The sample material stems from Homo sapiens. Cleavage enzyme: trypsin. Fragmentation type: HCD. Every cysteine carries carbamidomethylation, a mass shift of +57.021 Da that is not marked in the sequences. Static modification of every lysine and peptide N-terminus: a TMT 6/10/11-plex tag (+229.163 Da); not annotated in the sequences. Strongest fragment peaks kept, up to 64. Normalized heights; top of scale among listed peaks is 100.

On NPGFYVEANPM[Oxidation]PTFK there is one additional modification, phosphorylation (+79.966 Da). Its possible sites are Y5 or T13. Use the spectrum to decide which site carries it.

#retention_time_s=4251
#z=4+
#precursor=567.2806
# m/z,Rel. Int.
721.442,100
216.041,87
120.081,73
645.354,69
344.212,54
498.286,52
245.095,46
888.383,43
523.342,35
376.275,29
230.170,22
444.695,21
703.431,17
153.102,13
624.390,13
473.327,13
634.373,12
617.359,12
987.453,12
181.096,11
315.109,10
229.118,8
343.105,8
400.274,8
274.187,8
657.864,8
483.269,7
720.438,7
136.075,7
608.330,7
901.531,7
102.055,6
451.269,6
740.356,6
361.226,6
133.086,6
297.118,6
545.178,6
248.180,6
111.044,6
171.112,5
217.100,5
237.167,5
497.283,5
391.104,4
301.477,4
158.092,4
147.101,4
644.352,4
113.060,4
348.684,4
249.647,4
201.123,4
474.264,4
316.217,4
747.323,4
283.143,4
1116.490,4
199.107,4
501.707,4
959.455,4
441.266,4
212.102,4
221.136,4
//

y3 at 624.390, y4 at 721.442 and b5 at 888.383 can be matched with the modification on Y5, but not with it on T13. The position is Y5, as in NPGFY[Phospho]VEANPM[Oxidation]PTFK.

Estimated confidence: 99%
Annotation:
721.44: y4
216.04: imm(Y(ph))
120.08: imm(F)
645.35: b4
344.21: b1
498.29: b3
245.10: int(PM[Oxidation])
888.38: b5
523.34: y2
376.28: y1
230.17: intact tag
703.43: y4-18
624.39: y3
617.36: a4
987.45: b6
181.10: int(PT-18)
315.11: int(Y[Phospho]V-28)
229.12: int(VE)
343.11: int(Y[Phospho]V)
483.27: y6^2+
136.08: imm(Y)
901.53: y6-64
102.06: imm(E)
451.27: y6-64^2+
361.23: y4^2+
545.18: int(PGFY[Phospho])
171.11: int(PT-28)
217.10: int(PM[Oxidation]-28)
391.10: int(FY[Phospho])
201.12: int(VE-28)
474.26: y6-18^2+
316.22: a1
1116.49: b7
199.11: int(PT)
959.46: a6
441.27: b2
212.10: int(NP)